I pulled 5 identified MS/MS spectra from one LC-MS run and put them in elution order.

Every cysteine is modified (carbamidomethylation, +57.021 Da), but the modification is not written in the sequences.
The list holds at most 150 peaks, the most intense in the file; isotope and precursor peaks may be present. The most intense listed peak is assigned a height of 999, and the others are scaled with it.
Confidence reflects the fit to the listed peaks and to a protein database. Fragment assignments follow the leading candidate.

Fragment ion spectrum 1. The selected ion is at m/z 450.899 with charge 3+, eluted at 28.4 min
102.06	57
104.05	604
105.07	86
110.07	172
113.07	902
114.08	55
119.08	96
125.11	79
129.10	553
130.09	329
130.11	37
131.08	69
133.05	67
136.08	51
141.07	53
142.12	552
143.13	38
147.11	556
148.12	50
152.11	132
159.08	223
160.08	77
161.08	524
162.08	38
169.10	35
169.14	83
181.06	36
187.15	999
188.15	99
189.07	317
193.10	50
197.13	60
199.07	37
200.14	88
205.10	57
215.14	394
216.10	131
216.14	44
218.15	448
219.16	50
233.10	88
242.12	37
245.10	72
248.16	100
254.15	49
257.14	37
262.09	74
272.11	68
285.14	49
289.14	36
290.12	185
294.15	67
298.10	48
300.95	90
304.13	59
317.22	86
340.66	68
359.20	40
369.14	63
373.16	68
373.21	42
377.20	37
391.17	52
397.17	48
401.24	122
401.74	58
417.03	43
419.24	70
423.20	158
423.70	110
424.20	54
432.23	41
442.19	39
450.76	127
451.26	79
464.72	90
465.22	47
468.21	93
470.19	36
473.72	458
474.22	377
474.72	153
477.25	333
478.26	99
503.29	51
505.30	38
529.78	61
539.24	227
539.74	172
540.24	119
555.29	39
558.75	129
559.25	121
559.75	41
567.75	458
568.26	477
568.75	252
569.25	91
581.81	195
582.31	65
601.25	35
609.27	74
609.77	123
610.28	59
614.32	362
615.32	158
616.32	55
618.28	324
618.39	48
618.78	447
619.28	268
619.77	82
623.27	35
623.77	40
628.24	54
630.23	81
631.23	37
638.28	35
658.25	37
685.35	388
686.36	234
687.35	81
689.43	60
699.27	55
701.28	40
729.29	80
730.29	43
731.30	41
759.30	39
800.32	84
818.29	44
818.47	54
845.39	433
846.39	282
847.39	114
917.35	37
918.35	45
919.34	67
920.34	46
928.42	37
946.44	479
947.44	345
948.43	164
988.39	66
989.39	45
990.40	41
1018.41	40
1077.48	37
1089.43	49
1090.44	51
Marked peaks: 147.11 is y1 | 248.16 is y2 | 377.20 is y3 | 505.30 is y4 | 618.39 is y5 | 689.43 is y6 | 818.47 is y7 | 581.81 is y10++ | 189.07 is b2 | 129.10 is y1-H2O | 130.09 is y1-NH3 | 359.20 is y3-H2O | 529.78 is y9-NH3++ | 161.08 is a2 | 102.06 is immonium E | 104.05 is immonium M | 130.11 is y1-H2O M+1 | 148.12 is y1 M+1 | 162.08 is a2 M+1 | 582.31 is y10++ M+1
Best candidate: GMSQEEALKETK [0.99]
Elemental formula: C55H95N15O22S
Explained intensity: 18%
Bonds covered: 8 of 11
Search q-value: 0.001
Species: Carnobacterium maltaromaticum
Order taken from the database: G1-M2, S3-E5
Likely co-fragmented peptide: ITGMTCAHCVAK [z=3] - 215.14 is b2 | 218.15 is y2 | 317.22 is y3 | 477.25 is y4 | 614.32 is y5 | 685.35 is y6 | 845.39 is y7 | 946.44 is y8 | 1077.48 is y9

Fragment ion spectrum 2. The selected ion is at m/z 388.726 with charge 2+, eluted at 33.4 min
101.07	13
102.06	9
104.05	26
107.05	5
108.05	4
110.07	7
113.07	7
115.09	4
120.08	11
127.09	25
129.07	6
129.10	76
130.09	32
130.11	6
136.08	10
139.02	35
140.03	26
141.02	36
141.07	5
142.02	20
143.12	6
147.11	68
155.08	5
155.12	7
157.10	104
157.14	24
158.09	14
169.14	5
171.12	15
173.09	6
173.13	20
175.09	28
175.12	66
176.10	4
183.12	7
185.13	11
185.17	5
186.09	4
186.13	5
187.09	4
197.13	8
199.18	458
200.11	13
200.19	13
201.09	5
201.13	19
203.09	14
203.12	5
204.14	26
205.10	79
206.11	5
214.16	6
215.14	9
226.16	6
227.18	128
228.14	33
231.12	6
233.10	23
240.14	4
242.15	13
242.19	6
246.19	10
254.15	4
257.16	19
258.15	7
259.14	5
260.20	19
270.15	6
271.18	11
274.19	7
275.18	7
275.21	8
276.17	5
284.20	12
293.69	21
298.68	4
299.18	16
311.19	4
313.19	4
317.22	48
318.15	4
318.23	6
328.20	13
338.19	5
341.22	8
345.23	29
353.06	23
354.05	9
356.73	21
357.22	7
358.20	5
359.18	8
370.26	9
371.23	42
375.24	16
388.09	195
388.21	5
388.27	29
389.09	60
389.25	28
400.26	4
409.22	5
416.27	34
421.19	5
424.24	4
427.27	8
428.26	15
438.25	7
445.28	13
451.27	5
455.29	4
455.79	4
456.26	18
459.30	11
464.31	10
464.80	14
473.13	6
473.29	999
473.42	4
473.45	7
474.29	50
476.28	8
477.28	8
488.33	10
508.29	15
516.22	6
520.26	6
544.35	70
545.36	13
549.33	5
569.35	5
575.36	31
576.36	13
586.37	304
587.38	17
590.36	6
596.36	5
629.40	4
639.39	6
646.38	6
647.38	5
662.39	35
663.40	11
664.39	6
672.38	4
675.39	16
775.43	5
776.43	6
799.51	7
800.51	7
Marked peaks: 147.11 is y1 | 204.14 is y2 | 317.22 is y3 | 445.28 is y4 | 544.35 is y5 | 675.39 is y6 | 233.10 is b2 | 129.10 is y1-H2O | 130.09 is y1-NH3 | 186.13 is y2-H2O | 427.27 is y4-H2O | 428.26 is y4-NH3 | 205.10 is a2 | 101.07 is immonium Q | 104.05 is immonium M | 130.11 is y1-H2O M+1 | 206.11 is a2 M+1 | 318.23 is y3 M+1 | 545.36 is y5 M+1
Best candidate: TMVQIGK [0.90]
Elemental formula: C33H61N9O10S
Explained intensity: 13%
Bonds covered: 6 of 6
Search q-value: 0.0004
Order taken from the database: none

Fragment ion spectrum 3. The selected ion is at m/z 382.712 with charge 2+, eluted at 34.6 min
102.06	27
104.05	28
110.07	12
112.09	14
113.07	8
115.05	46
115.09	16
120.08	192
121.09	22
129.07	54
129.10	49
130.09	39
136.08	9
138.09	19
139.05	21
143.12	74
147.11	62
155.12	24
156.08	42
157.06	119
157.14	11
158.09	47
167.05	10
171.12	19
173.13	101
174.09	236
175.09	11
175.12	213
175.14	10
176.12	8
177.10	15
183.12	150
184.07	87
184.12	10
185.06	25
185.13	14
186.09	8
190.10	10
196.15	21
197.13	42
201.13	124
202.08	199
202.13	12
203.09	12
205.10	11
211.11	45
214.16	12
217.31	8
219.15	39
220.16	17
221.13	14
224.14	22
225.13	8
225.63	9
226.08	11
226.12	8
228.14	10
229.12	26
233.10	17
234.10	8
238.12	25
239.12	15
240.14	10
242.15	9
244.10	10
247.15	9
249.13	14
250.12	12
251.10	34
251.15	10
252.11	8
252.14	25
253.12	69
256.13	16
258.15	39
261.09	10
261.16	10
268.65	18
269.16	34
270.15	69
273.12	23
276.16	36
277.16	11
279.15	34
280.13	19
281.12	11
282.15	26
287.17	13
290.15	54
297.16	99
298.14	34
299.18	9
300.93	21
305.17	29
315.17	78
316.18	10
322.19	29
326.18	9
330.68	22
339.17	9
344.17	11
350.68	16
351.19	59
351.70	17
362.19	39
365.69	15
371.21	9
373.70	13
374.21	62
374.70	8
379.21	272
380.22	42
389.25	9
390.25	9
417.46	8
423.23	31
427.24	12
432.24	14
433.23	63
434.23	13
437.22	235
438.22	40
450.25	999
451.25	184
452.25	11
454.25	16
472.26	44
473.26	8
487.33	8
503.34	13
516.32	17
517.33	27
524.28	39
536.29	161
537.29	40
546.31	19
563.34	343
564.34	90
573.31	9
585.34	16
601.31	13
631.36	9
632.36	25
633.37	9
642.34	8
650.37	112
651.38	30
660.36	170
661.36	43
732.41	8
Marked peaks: 175.12 is y1 | 322.19 is y2 | 379.21 is y3 | 450.25 is y4 | 225.63 is y4++ | 563.34 is y5 | 650.37 is y6 | 202.08 is b2 | 315.17 is b3 | 158.09 is y1-NH3 | 305.17 is y2-NH3 | 362.19 is y3-NH3 | 432.24 is y4-H2O | 433.23 is y4-NH3 | 546.31 is y5-NH3 | 632.36 is y6-H2O | 184.07 is b2-H2O | 185.06 is b2-NH3 | 297.16 is b3-H2O | 298.14 is b3-NH3 | 174.09 is a2 | 287.17 is a3 | 373.70 is precursor-H2O++ | 129.07 is internal AG | 157.14 is internal IA-CO | 173.13 is internal SI-CO | 177.10 is internal GF-CO | 183.12 is internal SI-H2O | 185.13 is internal IA | 201.13 is internal SI | 205.10 is internal GF | 242.15 is internal IAG | 112.09 is immonium R-NH3 | 120.08 is immonium F | 121.09 is immonium F M+1 | 175.09 is a2 M+1 | 176.12 is y1 M+1 | 184.12 is internal SI-H2O M+1 | 202.13 is internal SI M+1 | 203.09 is b2 M+1 | 316.18 is b3 M+1 | 380.22 is y3 M+1 | 434.23 is y4-NH3 M+1 | 451.25 is y4 M+1 | 452.25 is y4 M+2 | 564.34 is y5 M+1 | 633.37 is y6-H2O M+1
Best candidate: NSIAGFR [0.99]
Elemental formula: C33H53N11O10
Explained intensity: 59%
Bonds covered: 6 of 6
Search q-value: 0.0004
Species: Carnobacterium maltaromaticum
Order taken from the database: none

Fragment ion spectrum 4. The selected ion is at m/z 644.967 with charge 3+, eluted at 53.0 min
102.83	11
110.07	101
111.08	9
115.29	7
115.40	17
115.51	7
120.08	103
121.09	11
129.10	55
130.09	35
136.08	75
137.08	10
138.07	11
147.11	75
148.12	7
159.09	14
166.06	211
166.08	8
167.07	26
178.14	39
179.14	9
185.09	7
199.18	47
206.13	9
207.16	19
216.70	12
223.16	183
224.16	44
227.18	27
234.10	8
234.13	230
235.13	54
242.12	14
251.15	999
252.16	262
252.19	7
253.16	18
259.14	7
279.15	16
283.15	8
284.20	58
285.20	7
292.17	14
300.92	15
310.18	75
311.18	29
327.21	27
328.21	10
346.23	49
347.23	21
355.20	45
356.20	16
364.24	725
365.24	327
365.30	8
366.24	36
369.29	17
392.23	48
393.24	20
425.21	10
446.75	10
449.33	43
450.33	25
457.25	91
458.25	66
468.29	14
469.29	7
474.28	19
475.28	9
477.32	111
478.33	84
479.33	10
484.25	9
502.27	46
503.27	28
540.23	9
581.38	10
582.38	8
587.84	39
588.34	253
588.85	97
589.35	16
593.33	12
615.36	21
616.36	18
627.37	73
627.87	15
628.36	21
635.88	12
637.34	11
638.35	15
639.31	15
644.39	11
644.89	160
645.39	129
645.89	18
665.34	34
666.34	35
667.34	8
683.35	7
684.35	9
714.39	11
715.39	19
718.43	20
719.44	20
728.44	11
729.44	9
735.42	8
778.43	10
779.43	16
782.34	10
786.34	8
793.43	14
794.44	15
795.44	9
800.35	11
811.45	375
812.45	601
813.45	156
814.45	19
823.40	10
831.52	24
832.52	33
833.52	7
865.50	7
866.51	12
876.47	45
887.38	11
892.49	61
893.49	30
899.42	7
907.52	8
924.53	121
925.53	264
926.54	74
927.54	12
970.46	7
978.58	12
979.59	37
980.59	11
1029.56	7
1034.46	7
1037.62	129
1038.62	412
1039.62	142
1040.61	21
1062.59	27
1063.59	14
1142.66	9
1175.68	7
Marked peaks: 147.11 is y1 | 425.21 is y3 | 540.23 is y4 | 639.31 is y5 | 786.34 is y6 | 887.38 is y7 | 1034.46 is y8 | 800.35 is b7 | 899.42 is b8 | 130.09 is y1-NH3 | 782.34 is b7-H2O | 110.07 is immonium H | 120.08 is immonium F | 136.08 is immonium Y | 111.08 is immonium H M+1 | 121.09 is immonium F M+1 | 137.08 is immonium Y M+1 | 148.12 is y1 M+1
Best candidate: AMMHLDTVFTM(ox)VDYDK [0.90]
Elemental formula: C84H129N19O27S3
Explained intensity: 6%
Bonds covered: 8 of 15
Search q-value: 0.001
Species: Carnobacterium maltaromaticum
Order taken from the database: A1-T7, Y14-D15

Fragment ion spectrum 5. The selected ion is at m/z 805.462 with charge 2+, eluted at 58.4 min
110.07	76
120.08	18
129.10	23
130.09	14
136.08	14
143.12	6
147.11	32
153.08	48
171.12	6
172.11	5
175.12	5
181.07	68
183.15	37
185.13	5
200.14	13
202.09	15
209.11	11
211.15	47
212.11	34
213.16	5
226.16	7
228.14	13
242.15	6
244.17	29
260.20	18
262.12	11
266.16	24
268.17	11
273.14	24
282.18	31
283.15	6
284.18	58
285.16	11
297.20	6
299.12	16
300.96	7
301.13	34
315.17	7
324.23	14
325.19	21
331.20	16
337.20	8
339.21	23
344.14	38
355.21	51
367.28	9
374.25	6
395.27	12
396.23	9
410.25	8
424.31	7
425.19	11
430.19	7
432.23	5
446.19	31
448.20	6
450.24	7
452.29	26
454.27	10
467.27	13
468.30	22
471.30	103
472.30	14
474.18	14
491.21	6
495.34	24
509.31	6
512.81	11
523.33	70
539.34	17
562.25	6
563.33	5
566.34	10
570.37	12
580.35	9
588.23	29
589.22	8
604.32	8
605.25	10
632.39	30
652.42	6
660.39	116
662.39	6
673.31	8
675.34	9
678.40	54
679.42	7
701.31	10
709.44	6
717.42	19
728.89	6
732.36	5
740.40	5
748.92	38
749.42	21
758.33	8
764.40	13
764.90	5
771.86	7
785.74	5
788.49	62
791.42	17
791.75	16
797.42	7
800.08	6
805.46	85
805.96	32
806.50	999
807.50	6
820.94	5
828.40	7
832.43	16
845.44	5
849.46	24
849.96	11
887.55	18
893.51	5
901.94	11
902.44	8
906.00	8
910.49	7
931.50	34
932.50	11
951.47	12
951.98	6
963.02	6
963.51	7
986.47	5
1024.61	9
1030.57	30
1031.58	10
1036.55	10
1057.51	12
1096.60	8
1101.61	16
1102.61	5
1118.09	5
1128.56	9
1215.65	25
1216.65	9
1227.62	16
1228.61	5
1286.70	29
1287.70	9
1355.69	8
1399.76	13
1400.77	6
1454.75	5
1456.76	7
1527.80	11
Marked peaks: 147.11 is y1 | 244.17 is y2 | 331.20 is y3 | 604.32 is y5 | 832.43 is y7 | 931.50 is y8 | 1030.57 is y9 | 1101.61 is y10 | 1215.65 is y11 | 1286.70 is y12 | 748.92 is y14++ | 211.15 is b2 | 324.23 is b3 | 395.27 is b4 | 509.31 is b5 | 580.35 is b6 | 679.42 is b7 | 893.51 is b9 | 129.10 is y1-H2O | 130.09 is y1-NH3 | 226.16 is y2-H2O | 740.40 is y14-NH3++ | 563.33 is b6-NH3 | 183.15 is a2 | 367.28 is a4 | 749.42 is y14++ M+1 | 932.50 is y8 M+1 | 1031.58 is y9 M+1 | 1102.61 is y10 M+1 | 1216.65 is y11 M+1 | 1287.70 is y12 M+1
Best candidate: IPLANAVVDLCLSPK [0.99]
Elemental formula: C72H124N18O21S
Explained intensity: 15%
Bonds covered: 13 of 14
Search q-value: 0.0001
Order taken from the database: C11-L12

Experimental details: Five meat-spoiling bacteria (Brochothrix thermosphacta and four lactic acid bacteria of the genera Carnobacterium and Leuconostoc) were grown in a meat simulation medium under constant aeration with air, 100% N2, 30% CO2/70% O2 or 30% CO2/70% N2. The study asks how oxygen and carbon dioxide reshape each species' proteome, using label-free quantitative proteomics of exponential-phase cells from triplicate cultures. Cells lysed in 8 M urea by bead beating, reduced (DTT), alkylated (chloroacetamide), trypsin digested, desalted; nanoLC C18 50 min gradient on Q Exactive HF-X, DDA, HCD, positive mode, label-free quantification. Sample details: material: bacterial cells; medium: meat simulation medium; time: exponential growth phase. The enzyme used for digestion was trypsin. Mass spectrometer Q Exactive HF-X, fragmentation HCD.